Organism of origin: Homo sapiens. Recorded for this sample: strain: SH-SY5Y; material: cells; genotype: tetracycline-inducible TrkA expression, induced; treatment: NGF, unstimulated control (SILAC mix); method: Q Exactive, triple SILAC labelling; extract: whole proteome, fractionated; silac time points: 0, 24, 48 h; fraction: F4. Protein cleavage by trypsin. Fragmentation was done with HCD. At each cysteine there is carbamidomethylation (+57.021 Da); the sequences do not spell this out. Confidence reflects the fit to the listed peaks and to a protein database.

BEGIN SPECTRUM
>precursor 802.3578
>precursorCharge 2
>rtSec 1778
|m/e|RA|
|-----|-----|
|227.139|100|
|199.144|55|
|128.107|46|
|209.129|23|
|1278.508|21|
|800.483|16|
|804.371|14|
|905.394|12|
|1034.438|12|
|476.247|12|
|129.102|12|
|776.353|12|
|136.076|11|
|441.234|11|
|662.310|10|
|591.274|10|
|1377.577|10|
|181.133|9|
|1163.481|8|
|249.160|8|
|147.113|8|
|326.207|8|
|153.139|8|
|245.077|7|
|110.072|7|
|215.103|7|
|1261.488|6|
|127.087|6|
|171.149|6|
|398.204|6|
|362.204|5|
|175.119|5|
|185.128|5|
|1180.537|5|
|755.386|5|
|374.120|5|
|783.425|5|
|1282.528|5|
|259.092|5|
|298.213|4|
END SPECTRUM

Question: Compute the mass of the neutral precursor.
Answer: Multiplying (m/z − 1.00728) by 2 gives a neutral mass of 1602.701 Da.

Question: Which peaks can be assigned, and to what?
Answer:
128.11: a1
129.10: y1-18
147.11: y1
199.14: a2
209.13: b2-18
215.10: internal VD
227.14: b2
245.08: internal DE
259.09: internal EE
298.21: a3
326.21: b3
362.20: y3
374.12: internal DEE
441.23: b4
476.25: y4
591.27: y5
662.31: y6
776.35: y7
905.39: y8
1034.44: y9
1163.48: y10
1261.49: y11-17
1278.51: y11
1377.58: y12

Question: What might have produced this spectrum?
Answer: [Acetyl]-LAVDEEENADNNTK
Confidence: very strong

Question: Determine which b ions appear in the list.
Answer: b2, b3 and b4.